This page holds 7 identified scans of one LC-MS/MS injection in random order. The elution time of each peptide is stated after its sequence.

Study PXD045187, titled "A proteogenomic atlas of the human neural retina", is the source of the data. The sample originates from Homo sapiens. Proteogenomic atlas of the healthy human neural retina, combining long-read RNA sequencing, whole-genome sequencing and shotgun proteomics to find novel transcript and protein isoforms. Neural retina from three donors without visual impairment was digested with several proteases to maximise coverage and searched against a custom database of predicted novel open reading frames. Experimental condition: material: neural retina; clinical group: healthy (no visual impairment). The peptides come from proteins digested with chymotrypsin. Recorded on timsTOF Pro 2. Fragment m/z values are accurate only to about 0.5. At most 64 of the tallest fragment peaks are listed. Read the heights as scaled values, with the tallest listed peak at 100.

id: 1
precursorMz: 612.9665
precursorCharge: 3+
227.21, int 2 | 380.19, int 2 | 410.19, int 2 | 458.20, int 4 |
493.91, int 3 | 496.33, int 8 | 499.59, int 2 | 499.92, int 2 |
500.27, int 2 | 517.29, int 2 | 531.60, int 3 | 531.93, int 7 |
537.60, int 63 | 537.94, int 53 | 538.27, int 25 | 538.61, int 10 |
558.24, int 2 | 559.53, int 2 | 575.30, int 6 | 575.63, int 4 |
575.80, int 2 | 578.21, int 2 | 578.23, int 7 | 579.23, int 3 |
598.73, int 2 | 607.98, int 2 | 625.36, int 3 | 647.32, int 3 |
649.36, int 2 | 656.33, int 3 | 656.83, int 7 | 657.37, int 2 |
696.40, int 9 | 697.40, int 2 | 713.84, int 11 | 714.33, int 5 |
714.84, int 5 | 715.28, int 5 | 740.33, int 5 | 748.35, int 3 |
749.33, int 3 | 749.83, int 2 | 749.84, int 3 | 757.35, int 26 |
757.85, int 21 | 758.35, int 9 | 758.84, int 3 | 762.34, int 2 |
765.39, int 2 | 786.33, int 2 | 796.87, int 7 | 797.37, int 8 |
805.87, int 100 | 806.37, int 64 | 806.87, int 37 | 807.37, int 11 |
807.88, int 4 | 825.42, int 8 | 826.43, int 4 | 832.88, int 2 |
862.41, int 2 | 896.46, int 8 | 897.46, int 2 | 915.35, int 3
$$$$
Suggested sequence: ILPSDYDHAEAEARHL
How sure: very high
Other contenders: nothing close
Peak identities: y14²⁺ (805.87) | y14³⁺ (537.60) | y13²⁺ (757.35) | y12²⁺ (713.84) | y6 (696.40) | y4 (496.33) | y7 (825.42) | y8 (896.46) | y7 M+1 (826.43) | y5 (625.36) | y11²⁺ (656.33) | y8 M+1 (897.46) | b2 (227.21) | y6 M+1 (697.40) | b7-H2O (786.33) | y15²⁺ (862.41) | y9²⁺ (517.29)
Recorded at 20.6 min

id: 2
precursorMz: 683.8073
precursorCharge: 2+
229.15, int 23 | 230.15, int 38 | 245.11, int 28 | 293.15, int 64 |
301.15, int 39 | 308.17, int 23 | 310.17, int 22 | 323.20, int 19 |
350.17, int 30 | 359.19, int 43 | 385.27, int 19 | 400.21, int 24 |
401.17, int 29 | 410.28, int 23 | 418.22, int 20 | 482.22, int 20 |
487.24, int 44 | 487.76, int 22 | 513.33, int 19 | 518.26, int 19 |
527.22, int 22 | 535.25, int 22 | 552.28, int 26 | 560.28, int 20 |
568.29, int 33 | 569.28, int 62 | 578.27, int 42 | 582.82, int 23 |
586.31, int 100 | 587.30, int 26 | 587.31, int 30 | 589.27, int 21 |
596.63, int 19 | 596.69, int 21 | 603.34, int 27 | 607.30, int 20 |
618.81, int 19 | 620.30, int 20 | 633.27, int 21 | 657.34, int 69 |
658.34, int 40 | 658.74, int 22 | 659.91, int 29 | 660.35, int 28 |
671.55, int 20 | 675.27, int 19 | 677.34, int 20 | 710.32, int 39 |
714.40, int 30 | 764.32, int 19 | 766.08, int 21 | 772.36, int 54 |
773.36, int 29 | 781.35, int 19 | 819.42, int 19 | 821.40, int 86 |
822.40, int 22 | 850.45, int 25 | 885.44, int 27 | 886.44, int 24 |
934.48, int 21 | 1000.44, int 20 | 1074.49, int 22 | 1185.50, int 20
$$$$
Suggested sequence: TQEQVADIDGQY
How sure: very high
Other contenders: nothing close
Peak identities: b5 (586.31) | b6 (657.34) | y2-NH3 (293.15) | b5-NH3 (569.28) | b7 (772.36) | b4 (487.24) | b3 (359.19) | y5-NH3 (578.27) | y6 (710.32) | b2 (230.15) | b5-H2O (568.29) | y3-NH3 (350.17) | b7 M+1 (773.36) | b8 (885.44) | b5 M+1 (587.30) | y2 (310.17) | y4 (482.22) | b9 (1000.44) | b11 (1185.50) | y7 (781.35) | y7-NH3 (764.32)
Recorded at 22.5 min

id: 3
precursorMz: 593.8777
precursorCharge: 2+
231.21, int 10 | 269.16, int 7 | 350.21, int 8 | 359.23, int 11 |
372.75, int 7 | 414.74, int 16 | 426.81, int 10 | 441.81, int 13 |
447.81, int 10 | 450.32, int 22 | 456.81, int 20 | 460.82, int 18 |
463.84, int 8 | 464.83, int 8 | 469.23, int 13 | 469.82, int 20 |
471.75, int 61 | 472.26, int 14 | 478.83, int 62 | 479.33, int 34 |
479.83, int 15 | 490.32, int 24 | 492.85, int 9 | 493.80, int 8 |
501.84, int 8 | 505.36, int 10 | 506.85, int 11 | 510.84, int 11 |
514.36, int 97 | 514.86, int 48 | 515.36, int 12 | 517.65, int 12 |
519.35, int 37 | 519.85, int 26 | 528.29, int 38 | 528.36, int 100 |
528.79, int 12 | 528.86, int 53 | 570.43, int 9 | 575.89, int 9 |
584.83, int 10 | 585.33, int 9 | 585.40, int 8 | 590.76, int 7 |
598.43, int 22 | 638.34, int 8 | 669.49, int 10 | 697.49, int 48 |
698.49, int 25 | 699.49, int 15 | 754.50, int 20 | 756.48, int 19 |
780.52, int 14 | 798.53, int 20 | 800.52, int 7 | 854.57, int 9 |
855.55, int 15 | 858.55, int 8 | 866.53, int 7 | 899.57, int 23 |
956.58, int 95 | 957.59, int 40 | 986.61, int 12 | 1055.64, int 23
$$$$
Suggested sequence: SIKRLVTTGVL
How sure: very high
Other contenders: nothing close
Peak identities: b10²⁺ (528.36) | b9 (956.58) | b9²⁺ (478.83) | b6 (697.49) | b9 M+1 (957.59) | b6 M+1 (698.49) | y5 (490.32) | b10 (1055.64) | b8 (899.57) | b5 (598.43) | b7 (798.53) | b7-H2O (780.52) | y5-H2O (472.26) | y9 (986.61) | y2 (231.21) | a6 (669.49) | precursor-H2O²⁺ (584.83) | a5 (570.43) | y8 (858.55)
Recorded at 23.2 min

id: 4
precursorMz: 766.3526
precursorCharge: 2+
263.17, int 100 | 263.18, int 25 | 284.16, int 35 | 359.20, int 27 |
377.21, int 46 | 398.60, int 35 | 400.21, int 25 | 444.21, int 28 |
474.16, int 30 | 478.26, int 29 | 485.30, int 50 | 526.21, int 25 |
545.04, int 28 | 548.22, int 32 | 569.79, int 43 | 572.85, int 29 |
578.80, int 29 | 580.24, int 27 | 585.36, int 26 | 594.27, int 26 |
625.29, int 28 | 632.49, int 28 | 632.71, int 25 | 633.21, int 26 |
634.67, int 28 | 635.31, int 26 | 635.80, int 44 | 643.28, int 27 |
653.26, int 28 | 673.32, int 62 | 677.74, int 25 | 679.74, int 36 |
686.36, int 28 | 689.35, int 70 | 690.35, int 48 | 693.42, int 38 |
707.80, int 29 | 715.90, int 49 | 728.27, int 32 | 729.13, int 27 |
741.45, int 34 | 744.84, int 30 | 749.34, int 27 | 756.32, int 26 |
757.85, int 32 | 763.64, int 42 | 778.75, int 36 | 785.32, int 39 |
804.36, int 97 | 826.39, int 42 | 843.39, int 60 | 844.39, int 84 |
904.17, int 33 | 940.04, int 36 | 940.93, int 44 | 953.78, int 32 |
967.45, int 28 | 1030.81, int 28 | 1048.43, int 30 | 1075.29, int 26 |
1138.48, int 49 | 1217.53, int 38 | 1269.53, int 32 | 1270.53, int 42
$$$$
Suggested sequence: SIGGGIDQDPSQNPF
How sure: very high
Other contenders: nothing close
Peak identities: y2 (263.17) | y7 (804.36) | y6 (689.35) | b9 (843.39) | b6 (485.30) | y3 (377.21) | y11 (1217.53) | b8 (728.27) | b13 (1269.53) | y3-H2O (359.20)
Recorded at 29.5 min

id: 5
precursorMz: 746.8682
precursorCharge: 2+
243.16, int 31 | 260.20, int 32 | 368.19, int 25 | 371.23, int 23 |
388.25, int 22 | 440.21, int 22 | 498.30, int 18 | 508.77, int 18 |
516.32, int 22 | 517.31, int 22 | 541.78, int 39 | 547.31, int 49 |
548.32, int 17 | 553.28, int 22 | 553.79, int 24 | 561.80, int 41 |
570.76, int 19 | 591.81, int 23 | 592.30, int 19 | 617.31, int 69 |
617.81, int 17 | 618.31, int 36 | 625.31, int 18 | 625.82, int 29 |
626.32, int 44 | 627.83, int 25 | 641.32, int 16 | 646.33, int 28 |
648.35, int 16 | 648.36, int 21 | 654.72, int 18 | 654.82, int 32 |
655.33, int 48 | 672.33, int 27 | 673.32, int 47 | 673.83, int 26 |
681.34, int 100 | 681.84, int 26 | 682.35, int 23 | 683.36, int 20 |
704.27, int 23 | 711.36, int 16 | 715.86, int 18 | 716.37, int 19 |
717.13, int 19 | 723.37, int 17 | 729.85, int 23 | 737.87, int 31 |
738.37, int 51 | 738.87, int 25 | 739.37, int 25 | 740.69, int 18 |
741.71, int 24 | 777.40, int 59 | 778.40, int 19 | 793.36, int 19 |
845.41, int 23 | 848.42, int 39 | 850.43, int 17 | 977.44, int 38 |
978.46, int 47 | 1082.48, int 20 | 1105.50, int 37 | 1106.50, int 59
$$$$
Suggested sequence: ALKSM[+15.9949]TEAEQQQL
How sure: very high
Other contenders: nothing close
Peak identities: b12²⁺ (681.34) | b11²⁺ (617.31) | b7 (777.40) | b5 (547.31) | b8 (848.42) | b9 (977.44) | b10 (1105.50) | y2 (260.20) | y11²⁺ (654.82) | precursor-H2O²⁺ (737.87) | y2-NH3 (243.16) | y7 (845.41) | y3-NH3 (371.23) | y3 (388.25) | y4 (516.32) | b6 (648.36) | y6 (716.37) | b7 M+1 (778.40) | y4-H2O (498.30) | b5 M+1 (548.32) | y12²⁺ (711.36)
Recorded at 14.1 min

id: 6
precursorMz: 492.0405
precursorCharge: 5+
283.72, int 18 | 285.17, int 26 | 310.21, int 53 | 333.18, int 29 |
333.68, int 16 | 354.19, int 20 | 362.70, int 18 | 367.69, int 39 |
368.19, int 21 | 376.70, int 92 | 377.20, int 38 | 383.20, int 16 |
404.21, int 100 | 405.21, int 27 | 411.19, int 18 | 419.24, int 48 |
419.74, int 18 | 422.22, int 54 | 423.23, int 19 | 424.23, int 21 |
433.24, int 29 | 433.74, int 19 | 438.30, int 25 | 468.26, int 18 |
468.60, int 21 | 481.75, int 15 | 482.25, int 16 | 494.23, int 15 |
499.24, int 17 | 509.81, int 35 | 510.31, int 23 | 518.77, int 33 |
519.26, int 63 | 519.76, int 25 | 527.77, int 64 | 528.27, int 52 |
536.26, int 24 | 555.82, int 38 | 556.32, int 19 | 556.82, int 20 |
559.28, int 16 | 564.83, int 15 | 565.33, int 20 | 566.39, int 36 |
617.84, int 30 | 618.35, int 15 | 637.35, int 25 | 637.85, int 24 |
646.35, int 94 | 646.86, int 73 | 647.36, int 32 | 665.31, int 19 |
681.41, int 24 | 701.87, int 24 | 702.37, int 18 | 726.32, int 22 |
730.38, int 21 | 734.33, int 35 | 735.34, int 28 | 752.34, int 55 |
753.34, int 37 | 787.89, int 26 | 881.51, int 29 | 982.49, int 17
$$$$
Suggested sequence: HFHWGSLDGQGSEHTVDKKKY
How sure: very high
Other contenders: nothing close
Peak identities: b3-H2O (404.21) | y11²⁺ (646.35) | b6²⁺ (376.70) | b9²⁺ (519.26) | b6 (752.34) | b3 (422.22) | y2 (310.21) | y4 (566.39) | b6-H2O (734.33) | y8²⁺ (509.81) | y10²⁺ (617.84) | b5²⁺ (333.18) | b7²⁺ (433.24) | y7 (881.51) | b3-H2O M+1 (405.21) | b2 (285.17) | a5 or y11-H2O²⁺ (637.35) | y3 (438.30) | y5 (681.41) | b3 M+1 (423.23) | b5 (665.31) | y4²⁺ (283.72)
Recorded at 15.4 min

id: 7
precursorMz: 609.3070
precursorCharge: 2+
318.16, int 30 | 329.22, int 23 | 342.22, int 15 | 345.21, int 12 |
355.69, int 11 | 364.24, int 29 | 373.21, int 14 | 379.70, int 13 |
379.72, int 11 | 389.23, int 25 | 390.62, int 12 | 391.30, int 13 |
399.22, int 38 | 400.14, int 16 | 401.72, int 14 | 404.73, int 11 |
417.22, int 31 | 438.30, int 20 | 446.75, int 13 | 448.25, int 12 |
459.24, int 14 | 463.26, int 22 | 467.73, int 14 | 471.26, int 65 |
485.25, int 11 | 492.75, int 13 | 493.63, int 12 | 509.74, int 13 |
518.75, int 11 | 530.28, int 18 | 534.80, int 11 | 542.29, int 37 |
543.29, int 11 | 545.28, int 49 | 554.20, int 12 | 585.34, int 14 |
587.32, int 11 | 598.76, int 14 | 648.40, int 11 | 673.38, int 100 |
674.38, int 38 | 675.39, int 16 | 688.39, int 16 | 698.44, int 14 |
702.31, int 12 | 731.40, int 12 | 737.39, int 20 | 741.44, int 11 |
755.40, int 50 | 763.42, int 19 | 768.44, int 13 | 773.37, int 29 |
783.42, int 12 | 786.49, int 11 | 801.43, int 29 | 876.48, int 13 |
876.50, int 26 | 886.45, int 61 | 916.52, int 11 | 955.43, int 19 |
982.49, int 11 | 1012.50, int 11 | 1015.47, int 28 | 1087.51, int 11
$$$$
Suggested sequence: SETVQPIMEAL
How sure: very high
Other contenders: nothing close
Peak identities: y6 (673.38) | b8 (886.45) | b7 (755.40) | b5 (545.28) | b4-H2O (399.22) | y6 M+1 (674.38) | b4 (417.22) | b3 (318.16) | y7 (801.43) | b9 (1015.47) | a4 (389.23) | y4 (463.26) | b7-H2O (737.39) | y7-H2O (783.42)
Recorded at 36.6 min